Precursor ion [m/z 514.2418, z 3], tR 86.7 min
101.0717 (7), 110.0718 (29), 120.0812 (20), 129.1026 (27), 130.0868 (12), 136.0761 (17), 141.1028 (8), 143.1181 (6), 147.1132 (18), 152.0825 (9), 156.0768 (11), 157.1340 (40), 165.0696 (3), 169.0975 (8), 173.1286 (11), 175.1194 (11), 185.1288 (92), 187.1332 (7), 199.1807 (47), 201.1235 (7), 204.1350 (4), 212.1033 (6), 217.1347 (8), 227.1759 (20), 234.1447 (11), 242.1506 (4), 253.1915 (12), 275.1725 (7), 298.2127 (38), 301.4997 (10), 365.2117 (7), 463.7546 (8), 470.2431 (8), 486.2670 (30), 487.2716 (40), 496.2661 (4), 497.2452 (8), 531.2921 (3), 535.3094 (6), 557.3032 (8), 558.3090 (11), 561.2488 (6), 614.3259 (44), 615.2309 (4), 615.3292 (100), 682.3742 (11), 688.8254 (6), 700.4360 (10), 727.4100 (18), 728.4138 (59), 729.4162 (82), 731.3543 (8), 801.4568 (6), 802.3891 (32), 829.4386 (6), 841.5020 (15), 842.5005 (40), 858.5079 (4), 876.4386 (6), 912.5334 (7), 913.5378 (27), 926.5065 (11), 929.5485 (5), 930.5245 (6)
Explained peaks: imm. Q = 101.0717, imm. H = 110.0718, imm. F = 120.0812, y(1)-H2O = 129.1026, y(1)-NH3 = 130.0868, y(1) = 147.1132, b(2)-CH4SO = 212.1033, y(2) = 234.1447, y(8) 2+ = 463.7546, y(5) = 535.3094, b(5) = 615.2309, y(6) = 682.3742, y(12)-NH3 2+ = 688.8254, y(7) = 829.4386, y(8) = 926.5065
Suggested sequence: M(+15.99)QSDHPFFSTISK
Match probability: 0.70
Could also be: other 0.30
Precursor neutral mass: 1539.704 Da

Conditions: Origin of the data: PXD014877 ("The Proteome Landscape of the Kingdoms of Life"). Digestion: trypsin. Data were collected with HCD fragmentation on Q Exactive.